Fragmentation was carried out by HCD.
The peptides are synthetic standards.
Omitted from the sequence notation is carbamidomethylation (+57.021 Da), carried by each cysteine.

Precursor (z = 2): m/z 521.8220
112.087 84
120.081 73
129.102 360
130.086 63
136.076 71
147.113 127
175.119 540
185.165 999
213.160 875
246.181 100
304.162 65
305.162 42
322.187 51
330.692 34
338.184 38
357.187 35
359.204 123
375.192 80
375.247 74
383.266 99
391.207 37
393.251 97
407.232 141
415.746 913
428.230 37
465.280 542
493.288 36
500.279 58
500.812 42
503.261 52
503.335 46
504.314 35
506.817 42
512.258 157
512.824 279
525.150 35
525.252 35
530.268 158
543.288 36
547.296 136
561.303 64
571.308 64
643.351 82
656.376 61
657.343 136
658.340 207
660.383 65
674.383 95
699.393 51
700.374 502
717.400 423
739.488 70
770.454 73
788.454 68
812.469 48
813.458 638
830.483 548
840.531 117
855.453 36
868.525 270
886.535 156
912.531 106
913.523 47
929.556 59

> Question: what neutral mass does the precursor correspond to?
A neutral mass of 1041.629 Da follows from (m/z − 1.00728) × 2.

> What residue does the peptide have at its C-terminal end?
R (arginine).

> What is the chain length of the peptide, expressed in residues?
The peptide is 9 residues long.

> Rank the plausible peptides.
IVIGISRER, almost certain, 99%

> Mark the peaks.
112.087  immonium R-NH3
175.119  y1
185.165  a2
213.160  b2
304.162  y2
330.692  y5^2
359.204  y6^2
383.266  b4
407.232  y7-NH3^2
415.746  y7^2
465.280  y8^2
530.268  y4-NH3
547.296  y4
643.351  y5-NH3
660.383  y5
699.393  y6-H2O
700.374  y6-NH3
717.400  y6
739.488  b7
812.469  y7-H2O
813.458  y7-NH3
830.483  y7
840.531  a8
868.525  b8
912.531  y8-NH3
929.556  y8

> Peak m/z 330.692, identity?
It is y5^2 at m/z 330.692: the last 5 residues (ISRER), charge 2+.

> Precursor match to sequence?
Error 0.0 ppm vs. calculated m/z 521.8220.

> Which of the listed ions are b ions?
b2, b4, b7 and b8.

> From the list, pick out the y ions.
y1, y2, y4, y5, y6, y7 and y8.